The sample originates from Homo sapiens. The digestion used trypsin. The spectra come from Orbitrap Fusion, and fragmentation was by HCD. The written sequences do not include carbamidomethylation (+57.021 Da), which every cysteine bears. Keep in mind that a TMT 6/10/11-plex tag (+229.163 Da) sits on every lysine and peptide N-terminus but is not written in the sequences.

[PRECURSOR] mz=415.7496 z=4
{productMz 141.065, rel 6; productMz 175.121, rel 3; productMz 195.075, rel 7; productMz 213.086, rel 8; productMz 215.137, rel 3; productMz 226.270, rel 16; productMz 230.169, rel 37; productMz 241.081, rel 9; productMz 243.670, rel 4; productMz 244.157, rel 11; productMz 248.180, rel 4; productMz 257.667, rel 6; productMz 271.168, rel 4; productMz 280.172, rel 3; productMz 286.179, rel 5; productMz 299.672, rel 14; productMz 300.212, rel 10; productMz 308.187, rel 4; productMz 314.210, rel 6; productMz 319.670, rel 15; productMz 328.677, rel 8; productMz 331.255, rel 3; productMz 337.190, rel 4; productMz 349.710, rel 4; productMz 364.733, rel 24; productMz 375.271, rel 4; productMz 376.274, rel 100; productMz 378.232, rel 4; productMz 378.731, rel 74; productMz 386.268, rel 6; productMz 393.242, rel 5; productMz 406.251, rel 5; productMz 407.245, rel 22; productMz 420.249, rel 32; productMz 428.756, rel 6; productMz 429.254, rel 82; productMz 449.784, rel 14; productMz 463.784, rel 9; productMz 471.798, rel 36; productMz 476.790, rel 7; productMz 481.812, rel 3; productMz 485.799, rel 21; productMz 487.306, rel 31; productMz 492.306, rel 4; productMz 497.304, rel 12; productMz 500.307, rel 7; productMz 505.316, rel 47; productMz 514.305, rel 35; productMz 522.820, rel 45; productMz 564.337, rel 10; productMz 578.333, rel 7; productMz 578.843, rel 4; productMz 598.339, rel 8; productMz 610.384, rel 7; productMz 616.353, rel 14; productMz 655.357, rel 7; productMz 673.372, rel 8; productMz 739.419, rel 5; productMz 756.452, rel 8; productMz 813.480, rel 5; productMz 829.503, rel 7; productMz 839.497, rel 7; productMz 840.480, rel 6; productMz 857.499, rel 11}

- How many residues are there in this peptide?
  10 residues long.

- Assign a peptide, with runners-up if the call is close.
  RQLETLGQEK
Estimated confidence: 0.99

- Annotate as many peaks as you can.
  376.274 = y1, 505.316 = y2, 386.268 = b1, 257.667 = b2^2+, 314.210 = b3^2+, 756.452 = b4, 378.731 = b4^2+, 857.499 = b5, 429.254 = b5^2+, 485.799 = b6^2+, 514.305 = b7^2+, 578.333 = b8^2+, 487.306 = y2-H2O, 244.157 = y2-H2O^2+, 616.353 = y3-NH3, 308.187 = y3-H2O^2+, 673.372 = y4-NH3, 337.190 = y4-NH3^2+, 497.304 = b2-NH3, 610.384 = b3-NH3, 839.497 = b5-H2O, 840.480 = b5-NH3, 420.249 = b5-H2O^2+, 476.790 = b6-H2O^2+, 829.503 = a5, 215.137 = int TL, 230.169 = cleaved tag

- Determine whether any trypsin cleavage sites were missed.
  Missed cleavages: 1; C-terminal to R1.

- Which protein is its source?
  Keratin, type II cytoskeletal 8 (KRT8, P05787), residues 149 to 158.

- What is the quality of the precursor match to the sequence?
  The expected m/z is 415.7503, making the error -1.7 ppm.

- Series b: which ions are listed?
  b1, b2, b3, b4, b5, b6, b7 and b8.